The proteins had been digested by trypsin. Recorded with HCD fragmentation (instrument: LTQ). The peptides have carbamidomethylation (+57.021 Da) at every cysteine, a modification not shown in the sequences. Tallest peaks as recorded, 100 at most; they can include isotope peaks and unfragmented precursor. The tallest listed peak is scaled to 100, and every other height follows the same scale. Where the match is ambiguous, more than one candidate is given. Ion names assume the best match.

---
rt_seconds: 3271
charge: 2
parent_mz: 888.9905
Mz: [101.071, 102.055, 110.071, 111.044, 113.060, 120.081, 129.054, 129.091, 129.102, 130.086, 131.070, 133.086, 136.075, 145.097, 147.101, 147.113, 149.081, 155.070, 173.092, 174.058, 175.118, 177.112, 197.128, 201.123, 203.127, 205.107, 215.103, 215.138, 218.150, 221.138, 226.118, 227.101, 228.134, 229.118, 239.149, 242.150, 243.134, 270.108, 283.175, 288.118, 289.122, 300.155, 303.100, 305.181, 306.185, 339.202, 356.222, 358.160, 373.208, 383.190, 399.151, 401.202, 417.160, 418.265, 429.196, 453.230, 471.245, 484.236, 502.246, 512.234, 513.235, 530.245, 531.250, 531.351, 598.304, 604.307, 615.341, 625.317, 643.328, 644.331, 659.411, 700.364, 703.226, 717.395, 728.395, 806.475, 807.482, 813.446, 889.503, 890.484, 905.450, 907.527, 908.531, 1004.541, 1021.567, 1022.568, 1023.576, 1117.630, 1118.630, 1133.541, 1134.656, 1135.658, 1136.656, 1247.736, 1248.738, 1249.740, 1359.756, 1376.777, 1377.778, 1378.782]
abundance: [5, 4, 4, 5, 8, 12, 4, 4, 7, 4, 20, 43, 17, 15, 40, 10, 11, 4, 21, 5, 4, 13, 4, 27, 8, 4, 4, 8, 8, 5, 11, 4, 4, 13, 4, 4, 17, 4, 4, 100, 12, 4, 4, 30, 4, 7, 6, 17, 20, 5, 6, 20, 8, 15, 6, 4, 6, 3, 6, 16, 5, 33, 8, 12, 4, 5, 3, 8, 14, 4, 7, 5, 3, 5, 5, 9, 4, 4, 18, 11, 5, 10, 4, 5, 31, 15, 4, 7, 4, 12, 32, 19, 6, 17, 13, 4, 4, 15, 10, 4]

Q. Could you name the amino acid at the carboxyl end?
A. Lysine, written K.

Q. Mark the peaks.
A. 147.11 y(1)+, 218.15 y(2)+, 305.18 y(3)+, 418.27 y(4)+, 531.35 y(5)+, 659.41 y(6)+, 806.48 y(7)+, 907.53 y(8)+, 1021.57 y(9)+, 1134.66 y(10)+, 1247.74 y(11)+, 1376.78 y(12)+, 173.09 b(2)+, 288.12 b(3)+, 401.20 b(4)+, 530.25 b(5)+, 643.33 b(6)+, 129.10 y(1)-H2O+, 130.09 y(1)-NH3+, 201.12 y(2)-NH3+, 1004.54 y(9)-NH3+, 1117.63 y(10)-NH3+, 1359.76 y(12)-NH3+, 270.11 b(3)-H2O+, 383.19 b(4)-H2O+, 512.23 b(5)-H2O+, 625.32 b(6)-H2O+, 145.10 a(2)+, 373.21 a(4)+, 215.14 IE-CO internal, 228.13 LN internal, 229.12 DI internal, 242.15 QL internal, 243.13 IE internal, 300.16 ADI internal, 358.16 DIE internal, 429.20 ADIE internal, 471.25 DIEI internal, 101.07 immonium Q, 102.06 immonium E, 120.08 immonium F, 289.12 b(3)+ isotope, 306.19 y(3)+ isotope, 513.24 b(5)-H2O+ isotope, 531.25 b(5)+ isotope, 644.33 b(6)+ isotope, 807.48 y(7)+ isotope, 908.53 y(8)+ isotope, 1022.57 y(9)+ isotope, 1023.58 y(9)+ 2nd isotope, 1118.63 y(10)-NH3+ isotope, 1135.66 y(10)+ isotope, 1136.66 y(10)+ 2nd isotope, 1248.74 y(11)+ isotope, 1249.74 y(11)+ 2nd isotope, 1377.78 y(12)+ isotope, 1378.78 y(12)+ 2nd isotope

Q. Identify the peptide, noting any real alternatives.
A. TADIEILNTFQLLSAK (prob. 99%)

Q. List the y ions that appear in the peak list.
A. y1, y2, y3, y4, y5, y6, y7, y8, y9, y10, y11 and y12.

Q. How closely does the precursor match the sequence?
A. Referenced to the computed m/z of 888.9907, the error is -0.3 ppm.

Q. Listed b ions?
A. b2, b3, b4, b5 and b6.